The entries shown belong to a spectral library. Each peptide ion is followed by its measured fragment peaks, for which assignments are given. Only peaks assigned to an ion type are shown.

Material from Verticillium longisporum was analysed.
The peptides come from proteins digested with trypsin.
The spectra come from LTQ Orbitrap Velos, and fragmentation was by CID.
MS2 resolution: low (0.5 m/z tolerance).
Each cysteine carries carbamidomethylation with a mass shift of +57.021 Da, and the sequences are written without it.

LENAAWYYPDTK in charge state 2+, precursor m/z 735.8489
499.20 ... 1421 "b5+" | 786.34 ... 8988 "y6+" | 972.42 ... 10000 "y7+" | 1011.45 ... 4854 "b8+" | 1043.57 ... 2814 "y8+" | 1114.48 ... 2188 "y9+" | 1228.60 ... 4382 "y10+"
How sure: firm

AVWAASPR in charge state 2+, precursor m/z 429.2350
143.20 ... 422 "a2+" | 159.07 ... 237 "immonium W" | 171.09 ... 917 "b2+" | 255.25 ... 432 "y2-NH3+" | 344.28 ... 10000 "y6++" | 357.16 ... 1259 "b3+" | 359.24 ... 3228 "y3+" | 400.24 ... 831 "a4+"
420.24 ... 3188 "parent-H2O++" | 499.21 ... 2306 "b5+" | 501.32 ... 2394 "y5+" | 586.25 ... 501 "b6+" | 687.35 ... 5820 "y6+"
How sure: firm

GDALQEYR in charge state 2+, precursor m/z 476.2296
173.15 ... 542 "b2+" | 175.08 ... 1626 "y1+" | 243.99 ... 1017 "b3+" | 329.26 ... 1396 "a4+" | 338.23 ... 1226 "y2+" | 357.23 ... 1473 "b4+" | 390.27 ... 1681 "y6++" | 595.39 ... 10000 "y4+"
596.53 ... 1384 "y4+ M+1" | 614.37 ... 616 "b6+" | 708.40 ... 942 "y5+" | 777.34 ... 497 "b7+" | 779.55 ... 405 "y6+"
How sure: firm